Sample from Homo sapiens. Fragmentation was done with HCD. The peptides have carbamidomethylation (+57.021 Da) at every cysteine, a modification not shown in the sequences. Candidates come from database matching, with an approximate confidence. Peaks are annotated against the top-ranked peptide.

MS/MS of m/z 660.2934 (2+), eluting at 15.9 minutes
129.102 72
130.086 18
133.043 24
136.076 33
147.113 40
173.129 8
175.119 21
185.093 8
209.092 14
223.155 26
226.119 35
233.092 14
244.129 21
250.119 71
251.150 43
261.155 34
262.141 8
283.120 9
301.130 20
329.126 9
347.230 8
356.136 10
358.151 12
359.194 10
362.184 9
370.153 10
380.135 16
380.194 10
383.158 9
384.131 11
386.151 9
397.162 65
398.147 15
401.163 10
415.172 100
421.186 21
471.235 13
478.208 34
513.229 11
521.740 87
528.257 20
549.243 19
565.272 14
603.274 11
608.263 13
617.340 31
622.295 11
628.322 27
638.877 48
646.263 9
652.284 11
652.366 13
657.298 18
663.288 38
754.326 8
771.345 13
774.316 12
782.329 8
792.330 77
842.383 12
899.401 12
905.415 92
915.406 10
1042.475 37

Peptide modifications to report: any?
No.

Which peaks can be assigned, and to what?
y(1) 147.113
y(2) 261.155
y(3) 421.186
y(4) 478.208
y(5) 549.243
y(6) 663.288
y(7) 792.330
y(8) 905.415
y(9) 1042.475
y(9)++ 521.740
y(10)++ 603.274
b(3) 415.172
b(4) 528.257
b(5) 657.298
b(6) 771.345
b(7) 842.383
b(8) 899.401
y(1)-H2O 129.102
y(1)-NH3 130.086
y(2)-NH3 244.129
y(6)-NH3 646.263
y(7)-H2O 774.316
y(9)-NH3++ 513.229
b(3)-H2O 397.162
b(3)-NH3 398.147
a(2) 250.119
HL-CO internal 223.155
HL internal 251.150
YH internal 301.130
HLE-H2O internal 362.184
HLE internal 380.194
C(cam) immonium 133.043
Y immonium 136.076

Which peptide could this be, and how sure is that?
1. NYHLENAGCNK, secure, 99%

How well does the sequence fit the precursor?
Theoretical m/z = 660.2935, thus error = -0.1 ppm.

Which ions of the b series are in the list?
b3, b4, b5, b6, b7 and b8.

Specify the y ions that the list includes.
y1, y2, y3, y4, y5, y6, y7, y8, y9 and y10.

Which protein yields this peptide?
Plastin-2 (LCP1, P13796), residues 275 to 285.